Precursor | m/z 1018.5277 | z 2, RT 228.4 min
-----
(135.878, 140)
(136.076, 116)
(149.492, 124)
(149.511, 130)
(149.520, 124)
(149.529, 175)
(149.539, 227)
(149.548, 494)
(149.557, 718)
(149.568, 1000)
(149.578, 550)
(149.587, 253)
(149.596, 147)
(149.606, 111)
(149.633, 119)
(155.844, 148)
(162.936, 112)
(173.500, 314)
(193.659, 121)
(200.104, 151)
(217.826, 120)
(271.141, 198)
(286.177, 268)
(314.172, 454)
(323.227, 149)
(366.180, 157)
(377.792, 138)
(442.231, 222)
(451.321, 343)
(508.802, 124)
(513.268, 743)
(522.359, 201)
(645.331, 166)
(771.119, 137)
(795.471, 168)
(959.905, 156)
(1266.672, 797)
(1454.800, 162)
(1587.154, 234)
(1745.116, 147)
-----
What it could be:
  [Acetyl]-SAIQAAWPSGTEC[Carbamidomethyl]IAK[TMTpro] (0.90)
Mods: acetylation on the N-terminus, carbamidomethylation on C13 and a TMTpro tag on K16
Monoisotopic mass: 2035.0369 Da
Precursor error: +1.9 ppm
Bonds covered: 7 of 15
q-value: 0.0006
Protein match: Tyrosine-protein kinase CSK (Csk, P41241)
Protein positions: 2-17
Neutral mass: 2035.041 Da
Residues the ladder does not order: S1-I3, A6-W7, P8-E12, C13-I14
Interpreted peaks: QAA internal = 271.141 | a3 = 286.177 | b3 = 314.172 | b4 = 442.231 | y1 = 451.321 | b5 = 513.268 | y2 = 522.359 | y4 = 795.471 | y9 = 1266.672

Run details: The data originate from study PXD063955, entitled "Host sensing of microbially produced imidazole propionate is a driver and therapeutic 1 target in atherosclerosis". The sample under study is from Mus musculus. Protease used: trypsin. Fragmentation: HCD; instrument: Orbitrap Fusion.